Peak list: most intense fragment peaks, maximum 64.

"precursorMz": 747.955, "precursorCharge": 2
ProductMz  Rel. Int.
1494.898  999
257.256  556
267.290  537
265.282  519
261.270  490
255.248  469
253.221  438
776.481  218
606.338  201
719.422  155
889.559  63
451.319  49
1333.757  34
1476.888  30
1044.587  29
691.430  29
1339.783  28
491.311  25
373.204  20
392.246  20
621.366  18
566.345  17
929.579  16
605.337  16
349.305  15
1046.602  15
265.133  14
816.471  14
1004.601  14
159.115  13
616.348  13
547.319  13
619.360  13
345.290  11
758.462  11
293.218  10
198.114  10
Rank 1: (+304.21)-SVDIPLDK(+304.21)
How sure: very high, 99%
Close rivals: none
Modified residues: a TMTpro tag on the N-terminus and a TMTpro tag on K8
Chemical formula: C55[13C]14H117N11[15N]4O20
Intensity explained: 36%
Cleavages seen: 7 of 7
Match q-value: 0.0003
Precursor neutral mass: 1493.895 Da
Cleavage: one end was not made by the enzyme
Order taken from the database: none
Peaks accounted for: 392.246 b1; 451.319 y1; 491.311 b2; 566.345 y2; 606.338 b3; 691.430 a4; 719.422 b4; 758.462 y4-H2O; 776.481 y4; 816.471 b5; 889.559 y5; 1004.601 y6; 1044.587 b7; 1494.898 precursor

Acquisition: The sample was prepared from Cricetulus griseus. Sample details: run type: fraction series; strain: CHO-K1 GS; material: cells; extract: tryptic peptides, high pH reversed-phase fraction; fraction: fraction 2. Enzyme used for proteolysis: trypsin. Data were collected on timsTOF Pro.